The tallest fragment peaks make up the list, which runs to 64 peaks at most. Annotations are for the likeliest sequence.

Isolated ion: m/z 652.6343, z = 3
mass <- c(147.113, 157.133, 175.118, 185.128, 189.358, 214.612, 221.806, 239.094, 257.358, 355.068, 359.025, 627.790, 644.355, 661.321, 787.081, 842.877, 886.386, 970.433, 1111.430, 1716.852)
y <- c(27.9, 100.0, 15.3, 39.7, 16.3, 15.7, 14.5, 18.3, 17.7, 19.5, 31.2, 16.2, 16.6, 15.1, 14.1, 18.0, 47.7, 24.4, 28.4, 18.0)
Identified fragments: 147.113 (y1 +K), 661.321 (y5), 970.433 (y8 +GHD), 627.790 (y10²⁺ +HF), 842.877 (y14²⁺), 886.386 (y15²⁺ +S), 185.128 (b2 +AL), 157.133 (a2)
Sequence: ALSDSVEHFGHDHEFTK
Assignment confidence: good
Calculated mass: 1954.8810 Da | Precursor error: +0.1 ppm | Share of listed intensity explained: 56% | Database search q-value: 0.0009 | Observed mass: 1954.881 Da | Order not fixed by the main ion series: A1-L2, D4-E7, H8-F9, G10-D12, H13-T16

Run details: Sample: Aspergillus brasiliensis CBS 101740. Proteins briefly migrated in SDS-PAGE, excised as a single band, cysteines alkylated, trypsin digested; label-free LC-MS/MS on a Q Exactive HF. Conditions of this sample: strain: CBS 101740; material: conidia; treatment: untreated control; dose: 0 J/cm2. The proteins underwent trypsin digestion. Instrument for these spectra: Q Exactive HF.